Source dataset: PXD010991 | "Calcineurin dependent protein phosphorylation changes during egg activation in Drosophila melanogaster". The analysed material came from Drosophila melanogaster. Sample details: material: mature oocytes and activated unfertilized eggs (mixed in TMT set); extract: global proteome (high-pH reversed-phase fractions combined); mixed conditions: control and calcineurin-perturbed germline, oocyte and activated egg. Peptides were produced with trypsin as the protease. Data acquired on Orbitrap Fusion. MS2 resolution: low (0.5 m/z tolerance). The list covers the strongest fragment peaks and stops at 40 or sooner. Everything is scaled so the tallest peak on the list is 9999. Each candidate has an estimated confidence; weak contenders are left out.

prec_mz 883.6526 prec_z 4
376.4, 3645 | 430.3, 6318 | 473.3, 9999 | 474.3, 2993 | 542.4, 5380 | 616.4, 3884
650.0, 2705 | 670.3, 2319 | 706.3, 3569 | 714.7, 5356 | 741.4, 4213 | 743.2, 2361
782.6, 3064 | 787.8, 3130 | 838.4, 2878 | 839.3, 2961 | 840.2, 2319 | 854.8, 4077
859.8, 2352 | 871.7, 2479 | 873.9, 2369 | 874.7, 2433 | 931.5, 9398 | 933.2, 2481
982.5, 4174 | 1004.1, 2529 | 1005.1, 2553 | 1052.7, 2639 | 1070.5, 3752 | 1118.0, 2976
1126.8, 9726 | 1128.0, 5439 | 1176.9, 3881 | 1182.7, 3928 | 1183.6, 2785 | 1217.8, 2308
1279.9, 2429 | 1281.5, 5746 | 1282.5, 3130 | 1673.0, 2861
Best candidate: (+229.16)-AEPDAS(+79.97)GDEVDEFDAM(+15.99)VEGGSK(+229.16)TS(+79.97)PK(+229.16)
Conf.: 80%
Close rivals: (+229.16)-AEPDAS(+79.97)GDEVDEFDAM(+15.99)VEGGSK(+229.16)T(+79.97)SPK(+229.16) (confidence 10%); (+229.16)-AEPDAS(+79.97)GDEVDEFDAM(+15.99)VEGGS(+79.97)K(+229.16)TSPK(+229.16) (confidence 10%)
These differ only in where the modification sits.
Species: Drosophila melanogaster
Assignments for the leading candidate:
mz,ion
473.3,y2+
1126.8,y16++
430.3,b2+
542.4,y3-H3PO4+
741.4,y4+
1182.7,b10-H3PO4+
376.4,y1+
787.8,b13-H3PO4++
474.3,y2+ iso1
1118.0,y16-H2O++ or y16-NH3++
839.3,b7-H3PO4+
838.4,y11++
1183.6,b10-H3PO4+ iso1
1052.7,b17++
873.9,y12++
670.3,y14+++
1217.8,b21++